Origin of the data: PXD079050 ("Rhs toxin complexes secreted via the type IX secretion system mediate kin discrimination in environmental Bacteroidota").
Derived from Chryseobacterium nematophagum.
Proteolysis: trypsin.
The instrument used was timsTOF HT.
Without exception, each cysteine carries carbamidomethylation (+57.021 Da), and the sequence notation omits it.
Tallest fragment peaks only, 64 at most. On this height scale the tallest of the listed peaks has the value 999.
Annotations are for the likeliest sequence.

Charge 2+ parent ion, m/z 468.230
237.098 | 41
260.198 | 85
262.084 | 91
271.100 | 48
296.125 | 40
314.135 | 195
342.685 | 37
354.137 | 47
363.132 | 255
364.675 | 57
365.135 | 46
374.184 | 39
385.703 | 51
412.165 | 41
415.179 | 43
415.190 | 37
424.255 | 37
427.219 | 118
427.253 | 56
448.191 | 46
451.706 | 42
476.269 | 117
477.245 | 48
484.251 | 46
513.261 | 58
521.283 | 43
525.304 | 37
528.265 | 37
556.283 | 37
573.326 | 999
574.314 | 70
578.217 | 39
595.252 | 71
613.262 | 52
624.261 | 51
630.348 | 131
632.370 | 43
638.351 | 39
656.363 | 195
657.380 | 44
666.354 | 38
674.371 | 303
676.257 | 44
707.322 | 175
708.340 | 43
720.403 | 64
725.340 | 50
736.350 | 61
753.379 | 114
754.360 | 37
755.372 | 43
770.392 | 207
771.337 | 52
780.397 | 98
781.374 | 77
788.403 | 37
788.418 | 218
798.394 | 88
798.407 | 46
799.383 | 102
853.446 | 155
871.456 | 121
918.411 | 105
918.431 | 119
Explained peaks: 260.198 -> y2 | 476.269 -> y4 | 573.326 -> y5 | 674.371 -> y6 | 788.418 -> y7 | 262.084 -> b2 | 363.132 -> b3 | 676.257 -> b6 | 656.363 -> y6-H2O | 770.392 -> y7-H2O | 385.703 -> y7-H2O^2+ | 725.340 -> b7-CH4SO | 771.337 -> b7-H2O | 296.125 -> int PSE-H2O | 314.135 -> int PSE | 415.179 -> int TPSE | 427.219 -> int PSEL
Call: M(+15.99)NTPSELK (99%)
Mods: oxidation on M1
Cleavages seen: 5 of 7
Protein match: Glycine cleavage system H protein (gcvH, A0A3M7TC47)
Species: Chryseobacterium nematophagum
Precursor neutral mass: 934.445 Da